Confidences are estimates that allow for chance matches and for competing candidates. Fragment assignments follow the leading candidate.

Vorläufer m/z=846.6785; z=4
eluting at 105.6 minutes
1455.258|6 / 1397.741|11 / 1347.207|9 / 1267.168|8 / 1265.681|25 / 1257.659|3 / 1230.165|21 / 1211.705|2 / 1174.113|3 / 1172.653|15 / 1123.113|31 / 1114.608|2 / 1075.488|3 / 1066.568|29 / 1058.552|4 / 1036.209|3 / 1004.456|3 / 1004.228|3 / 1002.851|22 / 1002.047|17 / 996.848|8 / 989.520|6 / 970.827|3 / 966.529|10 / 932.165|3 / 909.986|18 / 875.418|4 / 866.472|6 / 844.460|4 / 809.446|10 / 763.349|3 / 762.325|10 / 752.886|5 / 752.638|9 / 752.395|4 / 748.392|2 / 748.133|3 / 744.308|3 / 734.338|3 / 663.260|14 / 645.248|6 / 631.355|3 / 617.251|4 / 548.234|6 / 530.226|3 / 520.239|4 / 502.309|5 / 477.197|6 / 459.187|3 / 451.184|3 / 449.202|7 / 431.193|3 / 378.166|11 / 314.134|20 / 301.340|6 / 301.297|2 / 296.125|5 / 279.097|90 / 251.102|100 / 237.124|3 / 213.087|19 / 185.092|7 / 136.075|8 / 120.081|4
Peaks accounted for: 502.309 [y4+] | 631.355 [y5+ +E] | 989.520 [y8+ +NLM] | 809.446 [y13++] | 866.472 [y14++ +N] | 909.986 [y15++ +S] | 966.529 [y16++ +L] | 1002.047 [y17++ +A] | 1066.568 [y18++ +E] | 1123.113 [y19++ +I] | 1172.653 [y20++ +V] | 1230.165 [y21++ +D] | 1265.681 [y22++ +A] | 1347.207 [y23++ +Y] | 1397.741 [y24++ +T] | 932.165 [y24+++] | 1455.258 [y25++ +D] | 1002.851 [y26+++ +P] | 752.395 [y26++++] | 279.097 [b2+ +DY] | 378.166 [b3+ +V] | 1114.608 [y19-NH3++] | 251.102 [a2+] | 185.092 [int. PD-CO] | 213.087 [int. PD] | 296.125 [int. PDT-H2O] | 314.134 [int. PDT] | 449.202 [int. YADV] | 451.184 [int. DTYA] | 477.197 [int. PDTY] | 548.234 [int. PDTYA] | 663.260 [int. PDTYAD] | 136.075 [Imm-Y]
Assignment: DYVPDTYADVIEALSNPIRYVNLMEQRAK - 99%
Molecular formula: C150H235N39O48S | Precursor error: -0.5 ppm | Backbone bonds with an ion: 18 of 28 | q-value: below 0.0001

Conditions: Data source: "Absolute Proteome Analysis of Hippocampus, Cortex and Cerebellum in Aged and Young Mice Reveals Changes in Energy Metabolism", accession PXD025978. Sample source (organism): Mus musculus. Recorded for this sample: strain: C57BL/10J; extract: SDS lysate, MED FASP LysC and trypsin digest. Peptides were generated by digestion with trypsin. Which instrument and fragmentation? Q Exactive HF and HCD.